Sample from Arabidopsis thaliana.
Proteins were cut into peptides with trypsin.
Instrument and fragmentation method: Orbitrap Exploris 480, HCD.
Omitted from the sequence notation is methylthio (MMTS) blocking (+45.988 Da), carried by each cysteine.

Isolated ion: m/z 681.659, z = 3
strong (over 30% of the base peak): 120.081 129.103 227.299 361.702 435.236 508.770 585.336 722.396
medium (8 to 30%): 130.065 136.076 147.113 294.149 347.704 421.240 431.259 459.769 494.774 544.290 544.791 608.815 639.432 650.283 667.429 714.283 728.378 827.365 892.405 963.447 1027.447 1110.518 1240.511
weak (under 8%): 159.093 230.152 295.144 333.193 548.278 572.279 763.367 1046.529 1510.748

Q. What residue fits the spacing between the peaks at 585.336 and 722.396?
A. Gap of 137.060 observed, consistent with residue mass 137.059 for histidine (H).

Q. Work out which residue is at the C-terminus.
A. Lysine, written K.

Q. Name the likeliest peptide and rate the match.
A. RSLLDHFFAELGTM[Oxidation]DM[Oxidation]K [0.99]

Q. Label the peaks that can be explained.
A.
120.08 immonium F
129.10 y1-18
147.11 y1
230.15 y2-64
294.15 y2
295.14 internal FF
361.70 b6^2
435.24 b7^2
508.77 b8^2
544.29 b9^2
585.34 b5
608.82 b10^2
650.28 y6-64
714.28 y6
722.40 b6
763.37 y7-64
827.37 y7
892.41 y8-64
963.45 y9-64
1027.45 y9
1110.52 y10-64

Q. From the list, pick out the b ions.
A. b5, b6, b7, b8, b9 and b10.

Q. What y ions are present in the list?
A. y1, y2, y6, y7 and y9.

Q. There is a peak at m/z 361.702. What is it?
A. What appears at m/z 361.702 is b6^2, namely the first 6 residues (RSLLDH), charge 2+.

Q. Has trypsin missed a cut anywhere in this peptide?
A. 1 (after R1).